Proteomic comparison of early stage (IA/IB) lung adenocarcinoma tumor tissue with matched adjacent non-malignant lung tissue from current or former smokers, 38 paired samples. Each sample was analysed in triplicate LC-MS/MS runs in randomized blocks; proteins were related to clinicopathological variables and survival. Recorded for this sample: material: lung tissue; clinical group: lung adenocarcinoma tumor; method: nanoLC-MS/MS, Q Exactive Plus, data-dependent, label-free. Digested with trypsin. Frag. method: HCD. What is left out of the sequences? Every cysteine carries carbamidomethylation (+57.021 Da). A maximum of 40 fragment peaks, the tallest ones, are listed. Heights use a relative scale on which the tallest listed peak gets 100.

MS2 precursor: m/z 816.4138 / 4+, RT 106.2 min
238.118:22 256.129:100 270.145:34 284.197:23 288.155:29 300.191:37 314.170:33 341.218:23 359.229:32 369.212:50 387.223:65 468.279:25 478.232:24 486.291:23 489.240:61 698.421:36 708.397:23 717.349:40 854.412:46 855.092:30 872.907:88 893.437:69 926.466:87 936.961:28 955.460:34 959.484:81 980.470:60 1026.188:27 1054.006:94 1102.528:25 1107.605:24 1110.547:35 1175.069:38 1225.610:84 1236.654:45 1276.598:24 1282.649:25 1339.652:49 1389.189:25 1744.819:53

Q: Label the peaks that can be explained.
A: 489.240 (y4), 717.349 (y6 +LD), 854.412 (y7 +H), 955.460 (y8 +T), 478.232 (y8²⁺), 1102.528 (y9 +F), 1276.598 (y11 +SS), 1744.819 (y15), 872.907 (y15²⁺), 936.961 (y16²⁺ +K), 980.470 (y17²⁺ +S), 1054.006 (y18²⁺ +F), 1110.547 (y19²⁺ +L), 1175.069 (y20²⁺ +E), 1225.610 (y21²⁺ +T), 855.092 (y22³⁺ +I), 1339.652 (y23²⁺ +N[Deamidated]), 893.437 (y23³⁺), 1389.189 (y24²⁺ +V), 926.466 (y24³⁺), 959.484 (y25³⁺ +V), 1026.188 (y27³⁺ +SI), 387.223 (b4), 486.291 (b5 +V), 256.129 (b3-H2O), 369.212 (b4-H2O), 468.279 (b5-H2O), 359.229 (a4), 270.145 (internal-SSI-H2O), 288.155 (internal-SSI), 300.191 (internal-SIV), 314.170 (internal-VVN[Deamidated])

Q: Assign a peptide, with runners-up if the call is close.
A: VSSIVVN[Deamidated]ITELFSKPELESSFTHLDQGER
Conf.: secure, 98%
Also possible: none in contention

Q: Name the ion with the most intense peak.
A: m/z 256.129, ion b3-H2O, the first 3 residues (VSS), charge 1+ after loss of water.

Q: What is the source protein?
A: Platelet endothelial cell adhesion molecule (PECAM1, P16284), residues 314 to 342.